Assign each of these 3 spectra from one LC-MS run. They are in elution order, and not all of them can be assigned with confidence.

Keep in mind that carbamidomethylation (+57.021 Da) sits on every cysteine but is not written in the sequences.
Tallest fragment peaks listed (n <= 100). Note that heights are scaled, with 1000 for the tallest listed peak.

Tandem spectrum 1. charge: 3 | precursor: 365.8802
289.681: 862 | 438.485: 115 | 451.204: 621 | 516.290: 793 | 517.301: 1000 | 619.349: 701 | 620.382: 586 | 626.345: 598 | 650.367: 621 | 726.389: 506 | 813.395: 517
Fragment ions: 517.301 (y5), 650.367 (b6)
Putative peptide: ITRAHAVAEK (prob. 0.60)

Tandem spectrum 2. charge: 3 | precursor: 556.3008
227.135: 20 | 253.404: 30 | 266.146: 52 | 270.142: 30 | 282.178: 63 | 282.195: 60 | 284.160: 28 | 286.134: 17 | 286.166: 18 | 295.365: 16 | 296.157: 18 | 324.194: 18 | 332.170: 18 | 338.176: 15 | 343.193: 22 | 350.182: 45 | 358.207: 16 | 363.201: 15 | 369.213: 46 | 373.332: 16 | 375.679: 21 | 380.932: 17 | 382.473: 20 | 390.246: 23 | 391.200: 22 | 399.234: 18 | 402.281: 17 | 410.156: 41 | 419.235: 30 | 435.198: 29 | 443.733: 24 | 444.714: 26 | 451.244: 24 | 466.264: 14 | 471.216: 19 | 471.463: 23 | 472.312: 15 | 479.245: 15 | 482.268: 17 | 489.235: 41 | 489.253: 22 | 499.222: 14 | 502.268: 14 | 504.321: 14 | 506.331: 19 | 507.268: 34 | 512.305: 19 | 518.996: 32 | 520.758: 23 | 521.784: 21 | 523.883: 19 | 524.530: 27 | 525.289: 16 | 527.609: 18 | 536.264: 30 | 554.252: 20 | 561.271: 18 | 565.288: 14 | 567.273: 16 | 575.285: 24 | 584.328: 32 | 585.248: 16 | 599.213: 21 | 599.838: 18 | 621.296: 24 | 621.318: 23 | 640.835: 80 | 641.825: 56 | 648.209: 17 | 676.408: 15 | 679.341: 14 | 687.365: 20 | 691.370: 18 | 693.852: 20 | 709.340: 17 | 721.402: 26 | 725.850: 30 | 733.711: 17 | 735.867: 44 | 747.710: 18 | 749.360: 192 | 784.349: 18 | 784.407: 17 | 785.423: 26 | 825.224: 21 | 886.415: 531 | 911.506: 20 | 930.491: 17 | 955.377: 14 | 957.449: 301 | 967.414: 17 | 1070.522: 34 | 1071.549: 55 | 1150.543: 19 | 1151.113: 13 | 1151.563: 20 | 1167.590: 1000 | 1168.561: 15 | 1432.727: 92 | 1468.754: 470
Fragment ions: no ion series assigned
Putative peptide: unidentified

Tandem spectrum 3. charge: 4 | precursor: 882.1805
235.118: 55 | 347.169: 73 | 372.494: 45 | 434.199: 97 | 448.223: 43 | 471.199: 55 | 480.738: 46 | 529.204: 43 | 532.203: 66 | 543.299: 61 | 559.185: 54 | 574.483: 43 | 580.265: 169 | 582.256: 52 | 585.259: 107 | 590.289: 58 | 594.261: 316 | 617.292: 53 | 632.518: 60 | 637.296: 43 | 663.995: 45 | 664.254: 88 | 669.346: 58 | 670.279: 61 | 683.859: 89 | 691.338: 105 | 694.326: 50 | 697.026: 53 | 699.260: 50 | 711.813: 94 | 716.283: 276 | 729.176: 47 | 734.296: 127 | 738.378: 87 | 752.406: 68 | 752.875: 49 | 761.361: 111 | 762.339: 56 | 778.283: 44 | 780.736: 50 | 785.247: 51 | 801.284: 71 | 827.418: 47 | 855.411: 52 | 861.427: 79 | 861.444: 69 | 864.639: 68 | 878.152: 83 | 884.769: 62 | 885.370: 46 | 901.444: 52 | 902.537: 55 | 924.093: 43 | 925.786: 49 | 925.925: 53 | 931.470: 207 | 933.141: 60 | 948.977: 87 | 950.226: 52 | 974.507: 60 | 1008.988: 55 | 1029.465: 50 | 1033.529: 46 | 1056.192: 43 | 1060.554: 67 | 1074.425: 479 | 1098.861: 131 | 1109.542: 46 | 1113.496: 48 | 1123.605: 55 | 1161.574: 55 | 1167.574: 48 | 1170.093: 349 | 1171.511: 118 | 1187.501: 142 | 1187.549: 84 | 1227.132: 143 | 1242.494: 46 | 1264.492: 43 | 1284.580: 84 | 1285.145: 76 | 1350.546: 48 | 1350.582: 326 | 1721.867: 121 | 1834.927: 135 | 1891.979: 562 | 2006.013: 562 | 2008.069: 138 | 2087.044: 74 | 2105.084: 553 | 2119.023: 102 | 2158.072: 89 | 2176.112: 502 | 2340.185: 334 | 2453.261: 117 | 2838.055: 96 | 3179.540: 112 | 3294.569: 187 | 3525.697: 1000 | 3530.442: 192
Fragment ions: no ion series assigned
Putative peptide: not identified

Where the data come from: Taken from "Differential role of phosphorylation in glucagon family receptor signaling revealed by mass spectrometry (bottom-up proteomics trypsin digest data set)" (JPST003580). The sample under study is from Homo sapiens. Peptides were generated by digestion with trypsin.